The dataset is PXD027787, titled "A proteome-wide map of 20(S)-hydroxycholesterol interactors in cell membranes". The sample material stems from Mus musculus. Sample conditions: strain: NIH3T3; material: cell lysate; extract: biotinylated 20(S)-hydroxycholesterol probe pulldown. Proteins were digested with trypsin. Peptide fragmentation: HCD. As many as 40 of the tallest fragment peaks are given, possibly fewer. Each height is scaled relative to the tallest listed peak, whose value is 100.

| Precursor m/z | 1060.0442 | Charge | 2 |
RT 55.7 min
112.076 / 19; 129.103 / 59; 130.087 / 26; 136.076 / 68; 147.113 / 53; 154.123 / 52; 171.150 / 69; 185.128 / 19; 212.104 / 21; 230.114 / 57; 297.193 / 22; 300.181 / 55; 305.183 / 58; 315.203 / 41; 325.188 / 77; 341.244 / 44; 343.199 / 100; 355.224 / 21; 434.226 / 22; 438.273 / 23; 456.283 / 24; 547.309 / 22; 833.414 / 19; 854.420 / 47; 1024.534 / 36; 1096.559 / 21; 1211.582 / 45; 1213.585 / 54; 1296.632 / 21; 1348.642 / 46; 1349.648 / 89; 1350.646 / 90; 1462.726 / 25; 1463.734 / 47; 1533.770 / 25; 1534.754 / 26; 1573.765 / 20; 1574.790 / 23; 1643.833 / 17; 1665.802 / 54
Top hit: AGTLIMALHDASDYLLESAK
Match confidence: 99%
Modified residues: none
Bond coverage: 12 of 19
From protein: Ceramide synthase 2 (Cers2, Q924Z4)
Observed mass: 2118.074 Da
Order not fixed by the main ion series: G2-T3, M6-L8, A11-D13, Y14-L15, S18-A19
Ions assigned:
112.076 / 19 [?]; 129.103 / 59 [y1-H2O]; 130.087 / 26 [y1-NH3]; 136.076 / 68 [imm Y]; 147.113 / 53 [y1]; 154.123 / 52 [?]; 171.150 / 69 [?]; 185.128 / 19 [int AL]; 212.104 / 21 [b3-H2O]; 230.114 / 57 [b3]; 297.193 / 22 [?]; 300.181 / 55 [?]; 305.183 / 58 [y3]; 315.203 / 41 [a4]; 325.188 / 77 [b4-H2O]; 341.244 / 44 [?]; 343.199 / 100 [b4]; 355.224 / 21 [?]; 434.226 / 22 [y4]; 438.273 / 23 [b5-H2O]; 456.283 / 24 [b5]; 547.309 / 22 [y5]; 833.414 / 19 [?]; 854.420 / 47 [?]; 1024.534 / 36 [y19++]; 1096.559 / 21 [y10]; 1211.582 / 45 [y11]; 1213.585 / 54 [?]; 1296.632 / 21 [b13]; 1348.642 / 46 [y12]; 1349.648 / 89 [?]; 1350.646 / 90 [?]; 1462.726 / 25 [?]; 1463.734 / 47 [?]; 1533.770 / 25 [?]; 1534.754 / 26 [?]; 1573.765 / 20 [?]; 1574.790 / 23 [?]; 1643.833 / 17 [?]; 1665.802 / 54 [?]